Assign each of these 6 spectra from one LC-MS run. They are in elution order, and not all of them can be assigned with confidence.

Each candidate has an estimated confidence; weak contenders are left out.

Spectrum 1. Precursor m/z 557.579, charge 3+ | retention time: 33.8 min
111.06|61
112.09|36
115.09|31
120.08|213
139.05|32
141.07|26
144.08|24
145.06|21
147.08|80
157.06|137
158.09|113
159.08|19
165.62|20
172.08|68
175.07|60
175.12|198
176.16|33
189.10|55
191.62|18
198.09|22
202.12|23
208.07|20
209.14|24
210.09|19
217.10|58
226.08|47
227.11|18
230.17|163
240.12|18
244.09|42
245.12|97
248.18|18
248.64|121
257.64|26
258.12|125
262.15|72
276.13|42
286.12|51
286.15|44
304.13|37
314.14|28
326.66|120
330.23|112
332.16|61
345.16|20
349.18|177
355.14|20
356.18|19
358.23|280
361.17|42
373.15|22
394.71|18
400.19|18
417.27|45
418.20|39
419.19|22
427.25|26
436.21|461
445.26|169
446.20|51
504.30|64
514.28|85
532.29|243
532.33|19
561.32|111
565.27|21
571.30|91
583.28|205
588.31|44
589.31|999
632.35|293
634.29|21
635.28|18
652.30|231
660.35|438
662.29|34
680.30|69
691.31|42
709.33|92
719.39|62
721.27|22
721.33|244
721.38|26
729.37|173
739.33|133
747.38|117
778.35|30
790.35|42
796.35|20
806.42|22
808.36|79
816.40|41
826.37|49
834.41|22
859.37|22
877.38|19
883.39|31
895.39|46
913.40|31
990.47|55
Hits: {"[TMT6plex]-QSSGASSSS[Phospho]FSSSR": "95%"}
Mods: a TMT 6/10/11-plex tag on the N-terminus and phosphorylation on S9; Molecular formula: C60[13C]4H105N19[15N]O30P; Monoisotopic mass: 1669.7148 Da; Observed mass: 1669.715 Da
Peak identities:
175.12 → y1
262.15 → y2
349.18 → y3
436.21 → y4
583.28 → y5
358.23 → b1
445.26 → b2
532.29 → b3
589.31 → b4
660.35 → b5
747.38 → b6
834.41 → b7
158.09 → y1-NH3
245.12 → y2-NH3
332.16 → y3-NH3
418.20 → y4-H2O
419.19 → y4-NH3
565.27 → y5-H2O
652.30 → y6-H3PO4
326.66 → y6-H3PO4 2+
739.33 → y7-H3PO4
826.37 → y8-H3PO4
913.40 → y9-H3PO4
427.25 → b2-H2O
514.28 → b3-H2O
571.30 → b4-H2O
729.37 → b6-H2O
816.40 → b7-H2O
990.47 → b9-H3PO4
330.23 → a1
417.27 → a2
504.30 → a3
561.32 → a4
632.35 → a5
719.39 → a6
806.42 → a7
141.07 → internal AS-H2O
145.06 → internal SG
147.08 → internal SS-CO
157.06 → internal SS-H2O
159.08 → internal AS
175.07 → internal SS
112.09 → imm. R-NH3
120.08 → imm. F
230.17 → whole tag

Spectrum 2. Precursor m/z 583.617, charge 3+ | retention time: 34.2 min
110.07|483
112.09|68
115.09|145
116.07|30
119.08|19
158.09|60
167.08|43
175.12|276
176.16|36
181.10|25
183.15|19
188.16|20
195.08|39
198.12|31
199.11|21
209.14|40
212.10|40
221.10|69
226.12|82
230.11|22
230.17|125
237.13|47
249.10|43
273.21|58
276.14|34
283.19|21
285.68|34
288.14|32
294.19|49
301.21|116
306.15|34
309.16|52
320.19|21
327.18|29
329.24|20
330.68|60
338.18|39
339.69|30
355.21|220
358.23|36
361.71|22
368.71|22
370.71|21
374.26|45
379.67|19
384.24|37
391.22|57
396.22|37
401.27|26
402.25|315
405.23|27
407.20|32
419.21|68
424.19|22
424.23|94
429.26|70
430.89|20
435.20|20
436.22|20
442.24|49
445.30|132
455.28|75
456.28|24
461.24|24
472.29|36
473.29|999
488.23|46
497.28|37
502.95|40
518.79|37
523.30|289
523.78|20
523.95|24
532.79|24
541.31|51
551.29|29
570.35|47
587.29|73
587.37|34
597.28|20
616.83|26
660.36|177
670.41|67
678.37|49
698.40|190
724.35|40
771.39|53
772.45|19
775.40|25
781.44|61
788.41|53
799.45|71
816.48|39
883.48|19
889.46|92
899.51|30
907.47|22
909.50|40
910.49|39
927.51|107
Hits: {"[TMT6plex]-ATAPQTQHVS[Phospho]PM[Oxidation]R": "99%"}
Mods: a TMT 6/10/11-plex tag on the N-terminus, phosphorylation on S10 and oxidation on M12; Molecular formula: C67[13C]4H119N21[15N]O25PS; Monoisotopic mass: 1747.8280 Da; Observed mass: 1747.829 Da
Peak identities:
175.12 → y1
419.21 → y3
301.21 → b1
402.25 → b2
473.29 → b3
570.35 → b4
698.40 → b5
799.45 → b6
927.51 → b7
532.79 → b8 2+
158.09 → y1-NH3
355.21 → y3-CH4SO
488.23 → y4-H3PO4
587.29 → y5-H3PO4
724.35 → y6-H3PO4
384.24 → b2-H2O
455.28 → b3-H2O
781.44 → b6-H2O
909.50 → b7-H2O
910.49 → b7-NH3
523.78 → b8-H2O 2+
616.83 → b10-H3PO4 2+
273.21 → a1
374.26 → a2
445.30 → a3
670.41 → a5
899.51 → a7
198.12 → internal PQ-CO
209.14 → internal HV-CO
212.10 → internal QT-H2O
226.12 → internal PQ
230.11 → internal QT
237.13 → internal HV
110.07 → imm. H
112.09 → imm. R-NH3
230.17 → whole tag

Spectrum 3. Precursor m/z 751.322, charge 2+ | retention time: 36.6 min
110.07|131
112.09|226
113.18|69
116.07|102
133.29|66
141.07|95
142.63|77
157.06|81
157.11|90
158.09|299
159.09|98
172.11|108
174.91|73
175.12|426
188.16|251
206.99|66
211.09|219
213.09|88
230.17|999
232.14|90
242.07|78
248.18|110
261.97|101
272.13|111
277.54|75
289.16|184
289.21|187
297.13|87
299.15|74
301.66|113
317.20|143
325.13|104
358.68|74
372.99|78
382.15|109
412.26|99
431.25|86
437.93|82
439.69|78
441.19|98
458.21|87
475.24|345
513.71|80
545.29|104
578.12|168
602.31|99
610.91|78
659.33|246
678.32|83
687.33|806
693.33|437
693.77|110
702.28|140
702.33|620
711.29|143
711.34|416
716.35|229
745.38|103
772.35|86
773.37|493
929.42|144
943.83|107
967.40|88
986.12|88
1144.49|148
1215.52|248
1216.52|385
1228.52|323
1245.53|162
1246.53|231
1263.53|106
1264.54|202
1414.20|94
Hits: {"[TMT6plex]-SGGGGGGGGSS[Phospho]WGGR": "85%", "[TMT6plex]-SGGGGGGGGS[Phospho]SWGGR": "15%"}
Positional isomers that this scan does not fully resolve.
Mods: a TMT 6/10/11-plex tag on the N-terminus and phosphorylation on S11; Molecular formula: C54[13C]4H90N20[15N]O24P; Monoisotopic mass: 1500.6310 Da; Observed mass: 1500.629 Da
Peak identities, taking the likeliest candidate:
175.12 → y1
232.14 → y2
289.16 → y3
475.24 → y4
317.20 → b1
431.25 → b3
545.29 → b5
602.31 → b6
659.33 → b7
716.35 → b8
773.37 → b9
157.11 → y1-H2O
158.09 → y1-NH3
272.13 → y3-NH3
458.21 → y4-NH3
929.42 → b11-H3PO4
289.21 → a1
745.38 → a9
702.33 → precursor-H3PO4 2+
112.09 → imm. R-NH3
159.09 → imm. W
230.17 → whole tag

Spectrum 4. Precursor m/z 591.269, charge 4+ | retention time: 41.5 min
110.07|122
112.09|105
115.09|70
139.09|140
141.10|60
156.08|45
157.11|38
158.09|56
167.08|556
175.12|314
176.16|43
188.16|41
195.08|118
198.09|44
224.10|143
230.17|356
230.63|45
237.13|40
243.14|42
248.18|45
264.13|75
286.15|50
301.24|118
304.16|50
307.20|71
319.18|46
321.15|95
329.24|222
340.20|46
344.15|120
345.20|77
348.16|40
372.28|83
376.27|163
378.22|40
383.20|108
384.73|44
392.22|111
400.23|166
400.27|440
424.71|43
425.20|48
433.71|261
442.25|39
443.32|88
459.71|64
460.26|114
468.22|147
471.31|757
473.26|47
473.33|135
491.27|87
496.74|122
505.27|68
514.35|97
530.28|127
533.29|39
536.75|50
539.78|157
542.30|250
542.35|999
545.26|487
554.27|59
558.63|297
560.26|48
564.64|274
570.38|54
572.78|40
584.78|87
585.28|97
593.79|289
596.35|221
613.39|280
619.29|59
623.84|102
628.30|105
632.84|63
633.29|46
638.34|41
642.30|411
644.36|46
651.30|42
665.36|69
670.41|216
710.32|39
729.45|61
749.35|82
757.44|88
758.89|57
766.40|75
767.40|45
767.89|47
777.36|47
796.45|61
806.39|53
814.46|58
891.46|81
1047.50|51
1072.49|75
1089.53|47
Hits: {"[TMT6plex]-VAAAAGSGPS[Phospho]PPGS[Phospho]PGHDRER": "99%"}
Mods: a TMT 6/10/11-plex tag on the N-terminus, phosphorylation on S10 and phosphorylation on S14; Molecular formula: C89[13C]4H151N30[15N]O37P2; Monoisotopic mass: 2361.0467 Da; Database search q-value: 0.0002; Observed mass: 2361.047 Da
Peak identities:
175.12 → y1
304.16 → y2
460.26 → y3
230.63 → y3 2+
433.71 → y7 2+
329.24 → b1
400.27 → b2
471.31 → b3
542.35 → b4
613.39 → b5
670.41 → b6
757.44 → b7
814.46 → b8
157.11 → y1-H2O
158.09 → y1-NH3
286.15 → y2-H2O
442.25 → y3-H2O
348.16 → y5-NH3 2+
424.71 → y7-H2O 2+
425.20 → y7-NH3 2+
468.22 → y8-H3PO4 2+
496.74 → y9-H3PO4 2+
1089.53 → y10-H3PO4
545.26 → y10-H3PO4 2+
593.79 → y11-H3PO4 2+
796.45 → b8-H2O
301.24 → a1
372.28 → a2
443.32 → a3
514.35 → a4
729.45 → a7
110.07 → imm. H
112.09 → imm. R-NH3
230.17 → whole tag

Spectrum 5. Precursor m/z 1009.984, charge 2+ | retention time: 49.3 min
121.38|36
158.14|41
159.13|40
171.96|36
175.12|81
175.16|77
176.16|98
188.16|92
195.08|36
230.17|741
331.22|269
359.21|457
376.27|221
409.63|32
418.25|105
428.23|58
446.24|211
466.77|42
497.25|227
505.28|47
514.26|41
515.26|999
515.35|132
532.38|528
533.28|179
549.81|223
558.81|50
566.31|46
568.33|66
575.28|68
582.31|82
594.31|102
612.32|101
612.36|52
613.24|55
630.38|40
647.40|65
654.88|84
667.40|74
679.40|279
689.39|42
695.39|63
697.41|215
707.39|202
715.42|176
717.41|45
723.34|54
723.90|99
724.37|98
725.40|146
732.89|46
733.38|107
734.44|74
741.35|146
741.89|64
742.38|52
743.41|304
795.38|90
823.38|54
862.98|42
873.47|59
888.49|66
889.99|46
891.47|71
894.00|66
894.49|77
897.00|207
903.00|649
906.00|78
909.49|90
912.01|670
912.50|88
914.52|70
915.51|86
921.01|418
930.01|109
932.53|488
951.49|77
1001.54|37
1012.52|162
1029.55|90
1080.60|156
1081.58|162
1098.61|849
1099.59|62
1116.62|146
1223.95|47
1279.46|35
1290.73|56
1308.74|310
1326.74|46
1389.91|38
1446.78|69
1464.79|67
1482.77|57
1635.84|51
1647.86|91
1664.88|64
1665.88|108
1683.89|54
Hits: {"[TMT6plex]-ESS[Phospho]PIPS[Phospho]PTSDRK[TMT6plex]": "99%"}
Mods: a TMT 6/10/11-plex tag on the N-terminus, phosphorylation on S3, phosphorylation on S7 and a TMT 6/10/11-plex tag on K13; Molecular formula: C74[13C]8H139N19[15N]2O33P2; Monoisotopic mass: 2017.9528 Da; Observed mass: 2017.953 Da
Peak identities:
376.27 → y1
532.38 → y2
647.40 → y3
734.44 → y4
932.53 → y6
466.77 → y6 2+
359.21 → b1
446.24 → b2
613.24 → b3
823.38 → b5
515.35 → y2-NH3
630.38 → y3-NH3
717.41 → y4-NH3
914.52 → y6-H2O
915.51 → y6-NH3
1098.61 → y8-H3PO4
549.81 → y8-H3PO4 2+
1308.74 → y10-H3PO4
654.88 → y10-H3PO4 2+
428.23 → b2-H2O
515.26 → b3-H3PO4
612.32 → b4-H3PO4
725.40 → b5-H3PO4
331.22 → a1
418.25 → a2
795.38 → a5
230.17 → whole tag

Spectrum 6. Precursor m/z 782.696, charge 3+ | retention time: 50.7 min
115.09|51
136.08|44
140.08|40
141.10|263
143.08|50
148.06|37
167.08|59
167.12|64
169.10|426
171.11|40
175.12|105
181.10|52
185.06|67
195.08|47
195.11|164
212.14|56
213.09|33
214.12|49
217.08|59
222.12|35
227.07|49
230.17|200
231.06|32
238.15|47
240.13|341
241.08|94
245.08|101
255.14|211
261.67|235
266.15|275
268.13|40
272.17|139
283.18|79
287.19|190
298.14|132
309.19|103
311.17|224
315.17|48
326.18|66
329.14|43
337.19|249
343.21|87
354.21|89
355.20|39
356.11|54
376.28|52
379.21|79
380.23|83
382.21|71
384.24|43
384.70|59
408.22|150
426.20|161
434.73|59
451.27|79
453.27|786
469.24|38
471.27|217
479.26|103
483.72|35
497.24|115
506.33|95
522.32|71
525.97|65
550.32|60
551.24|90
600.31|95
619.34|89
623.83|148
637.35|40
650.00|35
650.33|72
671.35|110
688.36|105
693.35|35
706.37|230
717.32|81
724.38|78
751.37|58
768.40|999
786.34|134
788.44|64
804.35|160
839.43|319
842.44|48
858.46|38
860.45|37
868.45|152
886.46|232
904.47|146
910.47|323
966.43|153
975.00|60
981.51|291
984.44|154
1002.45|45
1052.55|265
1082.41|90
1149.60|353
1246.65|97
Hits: {"[TMT6plex]-GPS[Phospho]PSS[Phospho]PTPPAAAAPAEQAPR": "50%", "[TMT6plex]-GPS[Phospho]PSSPT[Phospho]PPAAAAPAEQAPR": "45%"}
Positional isomers that this scan does not fully resolve.
Observed mass: 2345.066 Da
Peak identities, taking the likeliest candidate:
175.12 → y1
272.17 → y2
343.21 → y3
471.27 → y4
600.31 → y5
671.35 → y6
768.40 → y7
384.70 → y7 2+
839.43 → y8
910.47 → y9
981.51 → y10
1052.55 → y11
1149.60 → y12
1246.65 → y13
623.83 → y13 2+
287.19 → b1
384.24 → b2
551.24 → b3
255.14 → y2-NH3
326.18 → y3-NH3
751.37 → y7-NH3
453.27 → b3-H3PO4
550.32 → b4-H3PO4
637.35 → b5-H3PO4
717.32 → b5-H2O
804.35 → b6-H3PO4
1002.45 → b8-H3PO4
1082.41 → b8-H2O
115.09 → internal AA-CO
141.10 → internal PA-CO
143.08 → internal AA
167.12 → internal PP-CO
169.10 → internal PA
195.11 → internal PP
214.12 → internal AAA
240.13 → internal PAA
266.15 → internal PPA
298.14 → internal PAE
311.17 → internal PAAA
329.14 → internal AEQ
337.19 → internal PPAA
382.21 → internal PAAAA
408.22 → internal PPAAA
426.20 → internal PAEQ
479.26 → internal PPAAAA
497.24 → internal PAEQA
230.17 → whole tag

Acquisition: The sample originates from Homo sapiens. Phosphoproteomics of three human biliary tract cancer cell lines treated briefly with the LAT1 inhibitor JPH203 versus untreated controls. Cells were treated for 15 or 30 minutes to find immediate phosphorylation signaling changes. Recorded for this sample: material: biliary tract cancer cells; strain: KKU-100; time: 30 min; extract: Fe(III)-IMAC phosphopeptide enrichment. Proteins were digested with trypsin. The spectra were recorded on Q Exactive.